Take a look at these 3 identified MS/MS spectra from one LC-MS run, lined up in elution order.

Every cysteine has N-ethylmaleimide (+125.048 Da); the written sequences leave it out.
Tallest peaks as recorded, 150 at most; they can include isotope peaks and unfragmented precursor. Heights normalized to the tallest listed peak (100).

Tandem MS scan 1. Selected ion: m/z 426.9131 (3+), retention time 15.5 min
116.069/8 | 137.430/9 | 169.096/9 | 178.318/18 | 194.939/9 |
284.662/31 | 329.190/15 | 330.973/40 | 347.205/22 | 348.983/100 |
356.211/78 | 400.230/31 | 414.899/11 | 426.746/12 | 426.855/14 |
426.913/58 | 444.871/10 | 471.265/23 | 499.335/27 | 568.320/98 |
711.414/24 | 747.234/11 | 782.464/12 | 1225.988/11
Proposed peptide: IRTKPDPAAPGR
Confidence: fairly confident, 90%
Labelled peaks: y6 568.320, b6++ 356.211, prec+++ 426.913, y4 400.230, y6++ 284.662, b4 499.335, b6 711.414, y5 471.265, b6-H2O++ 347.205, y3 329.190, internal-PA 169.096

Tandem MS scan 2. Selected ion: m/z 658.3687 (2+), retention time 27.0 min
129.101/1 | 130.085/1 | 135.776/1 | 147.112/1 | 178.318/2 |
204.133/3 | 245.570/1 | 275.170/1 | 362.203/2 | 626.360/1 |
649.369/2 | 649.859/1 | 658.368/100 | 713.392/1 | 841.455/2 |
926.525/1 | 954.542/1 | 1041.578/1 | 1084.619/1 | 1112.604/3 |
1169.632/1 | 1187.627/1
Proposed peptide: VRELQSQLSAGK
Confidence: confident, 99%
Labelled peaks: prec++ 658.368, b10 1112.604, y2 204.133, prec-H2O++ 649.369, y4 362.203, b7 841.455, b8 954.542, b9 1041.578, y3 275.170, b11 1169.632, y1-H2O 129.101, b5 626.360, b6 713.392, prec-NH3++ 649.859, y1 147.112, y1-NH3 130.085

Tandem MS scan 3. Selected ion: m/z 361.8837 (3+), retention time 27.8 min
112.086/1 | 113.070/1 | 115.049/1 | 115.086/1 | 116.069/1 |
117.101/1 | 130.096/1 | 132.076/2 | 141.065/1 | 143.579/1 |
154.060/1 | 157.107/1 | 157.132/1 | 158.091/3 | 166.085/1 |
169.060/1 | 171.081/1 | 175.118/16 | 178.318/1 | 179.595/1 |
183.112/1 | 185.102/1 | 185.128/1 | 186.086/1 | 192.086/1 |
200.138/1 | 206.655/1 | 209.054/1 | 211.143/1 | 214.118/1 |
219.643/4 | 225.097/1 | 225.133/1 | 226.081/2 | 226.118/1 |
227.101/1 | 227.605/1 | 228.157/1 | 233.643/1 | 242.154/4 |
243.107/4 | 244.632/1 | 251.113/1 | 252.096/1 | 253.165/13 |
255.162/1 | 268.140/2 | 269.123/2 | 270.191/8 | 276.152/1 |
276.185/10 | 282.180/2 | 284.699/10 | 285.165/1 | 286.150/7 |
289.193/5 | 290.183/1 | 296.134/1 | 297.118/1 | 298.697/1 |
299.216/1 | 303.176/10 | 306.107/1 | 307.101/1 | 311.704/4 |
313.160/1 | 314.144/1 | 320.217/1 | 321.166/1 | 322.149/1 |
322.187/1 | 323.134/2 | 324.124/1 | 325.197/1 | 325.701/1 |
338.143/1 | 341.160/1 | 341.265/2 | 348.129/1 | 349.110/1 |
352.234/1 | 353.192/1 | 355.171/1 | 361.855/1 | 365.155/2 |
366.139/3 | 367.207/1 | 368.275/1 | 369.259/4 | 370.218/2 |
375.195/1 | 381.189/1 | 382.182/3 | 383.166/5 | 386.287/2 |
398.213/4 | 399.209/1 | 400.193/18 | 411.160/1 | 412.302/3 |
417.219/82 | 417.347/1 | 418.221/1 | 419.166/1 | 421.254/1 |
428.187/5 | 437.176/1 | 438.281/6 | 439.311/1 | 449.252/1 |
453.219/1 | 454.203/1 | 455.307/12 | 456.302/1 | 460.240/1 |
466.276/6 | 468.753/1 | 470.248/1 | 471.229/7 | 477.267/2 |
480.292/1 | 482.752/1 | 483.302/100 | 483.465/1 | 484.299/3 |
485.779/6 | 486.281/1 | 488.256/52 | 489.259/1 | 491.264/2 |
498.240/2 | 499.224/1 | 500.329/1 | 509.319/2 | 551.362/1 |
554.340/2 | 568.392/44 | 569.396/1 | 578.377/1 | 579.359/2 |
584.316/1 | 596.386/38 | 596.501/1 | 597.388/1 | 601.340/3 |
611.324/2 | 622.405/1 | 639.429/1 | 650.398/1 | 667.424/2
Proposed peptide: IRVNIANQR
Confidence: confident, 99%
Labelled peaks: b4 483.302, y3 417.219, y4 488.256, a5 568.392, b5 596.386, y3-NH3 400.193, y1 175.118, b2-NH3 253.165, a4 455.307, y2 303.176, b2 270.191, y4-NH3 471.229, y2-NH3 286.150, y8++ 485.779, b4-NH3 466.276, b3 369.259, b4++ 242.154, internal-NQ 243.107, y5 601.340, y1-NH3 158.091, b6 667.424, internal-RVN 370.218, a3 341.265, b5-NH3 579.359, y8-NH3++ 477.267, a6 639.429, immonium R-NH3 112.086, internal-AN 186.086, a5 M+1 569.396, y3 M+1 418.221, internal-VN 214.118, b5 M+1 597.388, b3-NH3 352.234, b6-NH3 650.398, y2-H2O 285.165, b5-NH3++ 290.183, y3-H2O 399.209, y4 M+1 489.259, y1-H2O 157.107, b5++ 298.697, y4-H2O 470.248, internal-IA-CO 157.132, b4-NH3++ 233.643, y4++ 244.632, internal-ANQ 314.144, b5-H2O 578.377, internal-IA 185.128, y8++ M+1 486.281, y2-NH3++ 143.579, y5-NH3 584.316

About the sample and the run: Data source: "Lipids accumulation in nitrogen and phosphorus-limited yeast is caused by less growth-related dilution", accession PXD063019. The study's record names Yarrowia lipolytica and Rhodotorula toruloides. Recorded for this sample: strain: IFO0880; material: cells; method: label-free data-dependent acquisition, Orbitrap Fusion Lumos. Enzyme used for proteolysis: trypsin. Fragmentation mode: HCD.